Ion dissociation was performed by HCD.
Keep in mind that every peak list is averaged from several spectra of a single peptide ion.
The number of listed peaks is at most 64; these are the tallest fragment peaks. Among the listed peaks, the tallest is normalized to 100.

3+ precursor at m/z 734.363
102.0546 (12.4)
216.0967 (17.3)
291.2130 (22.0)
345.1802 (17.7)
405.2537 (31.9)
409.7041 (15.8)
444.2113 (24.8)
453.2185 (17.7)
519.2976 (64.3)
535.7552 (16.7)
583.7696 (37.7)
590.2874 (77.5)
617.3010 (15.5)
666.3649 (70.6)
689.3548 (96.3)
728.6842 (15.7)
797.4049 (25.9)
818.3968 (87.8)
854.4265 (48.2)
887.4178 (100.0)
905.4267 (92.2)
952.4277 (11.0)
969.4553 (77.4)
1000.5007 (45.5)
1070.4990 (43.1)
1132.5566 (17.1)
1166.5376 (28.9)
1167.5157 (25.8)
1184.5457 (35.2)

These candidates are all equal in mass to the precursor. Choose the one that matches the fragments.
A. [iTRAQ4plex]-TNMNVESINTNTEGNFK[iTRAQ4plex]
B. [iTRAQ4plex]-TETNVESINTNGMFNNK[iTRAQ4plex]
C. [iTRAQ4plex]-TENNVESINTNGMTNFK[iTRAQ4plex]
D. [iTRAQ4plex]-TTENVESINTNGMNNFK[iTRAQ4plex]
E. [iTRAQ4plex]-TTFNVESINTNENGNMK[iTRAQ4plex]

B, peptide [iTRAQ4plex]-TETNVESINTNGMFNNK[iTRAQ4plex]. Matched b and y ions stand at 1 for A, 11 for B, 1 for C, 9 for D and 3 for E.

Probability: 0.99
Fragment annotation: imm. E 102.0546, internal TN 216.0967, y1 291.2130, y2 405.2537, internal ETNV 444.2113, y3 519.2976, y9-NH3^2 583.7696, b4 590.2874, y4 666.3649, b5 689.3548, p-NH3^3 728.6842, y5 797.4049, b6 818.3968, y6 854.4265, b7-H2O 887.4178, b7 905.4267, y16-H2O^2 969.4553, b8-H2O 1000.5007, b9 1132.5566, y9-NH3 1166.5376